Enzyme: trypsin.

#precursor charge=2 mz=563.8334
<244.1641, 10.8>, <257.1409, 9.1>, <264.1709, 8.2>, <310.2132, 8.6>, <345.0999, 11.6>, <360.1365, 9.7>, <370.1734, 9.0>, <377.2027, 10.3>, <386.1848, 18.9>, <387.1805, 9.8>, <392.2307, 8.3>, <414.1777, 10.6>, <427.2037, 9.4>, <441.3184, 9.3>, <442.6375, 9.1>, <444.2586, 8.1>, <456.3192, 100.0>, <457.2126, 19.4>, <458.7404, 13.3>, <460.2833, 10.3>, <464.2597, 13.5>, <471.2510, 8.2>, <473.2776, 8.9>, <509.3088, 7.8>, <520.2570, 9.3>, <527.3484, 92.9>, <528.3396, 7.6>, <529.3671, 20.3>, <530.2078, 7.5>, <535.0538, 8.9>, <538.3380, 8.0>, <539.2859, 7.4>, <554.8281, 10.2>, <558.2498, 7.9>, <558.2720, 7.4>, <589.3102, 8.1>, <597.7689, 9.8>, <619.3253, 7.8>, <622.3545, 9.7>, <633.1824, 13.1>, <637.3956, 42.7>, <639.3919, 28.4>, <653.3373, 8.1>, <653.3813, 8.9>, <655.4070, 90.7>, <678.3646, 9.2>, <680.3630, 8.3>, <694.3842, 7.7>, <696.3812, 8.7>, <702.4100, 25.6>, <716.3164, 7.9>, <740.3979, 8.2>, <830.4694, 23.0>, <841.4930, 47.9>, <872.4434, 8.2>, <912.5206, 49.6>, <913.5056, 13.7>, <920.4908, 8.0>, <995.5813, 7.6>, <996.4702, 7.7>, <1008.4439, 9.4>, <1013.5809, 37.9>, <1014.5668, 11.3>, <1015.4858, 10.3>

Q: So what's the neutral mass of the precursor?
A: Evaluating 2 × (m/z − 1.00728) gives 1125.652 Da.

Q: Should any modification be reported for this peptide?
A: Modifications to report: none.

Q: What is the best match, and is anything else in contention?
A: ITAWQAPIVK
Estimated probability: 0.99

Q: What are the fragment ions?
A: internal PIV 310.21 | y(4) 456.32 | y(5) 527.35 | parent-H2O^2 554.83 | b(6)-H2O 653.34 | y(6) 655.41 | y(7) 841.49 | y(8) 912.52 | y(9)-H2O 995.58 | y(9) 1013.58

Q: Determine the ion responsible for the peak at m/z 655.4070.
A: The peak at m/z 655.4070 comes from y(6), that is, the last 6 residues (QAPIVK), charge 1+.

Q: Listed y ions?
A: y4, y5, y6, y7, y8 and y9.

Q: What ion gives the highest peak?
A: m/z 456.3192 is labelled y(4), which refers to the last 4 residues (PIVK), charge 1+.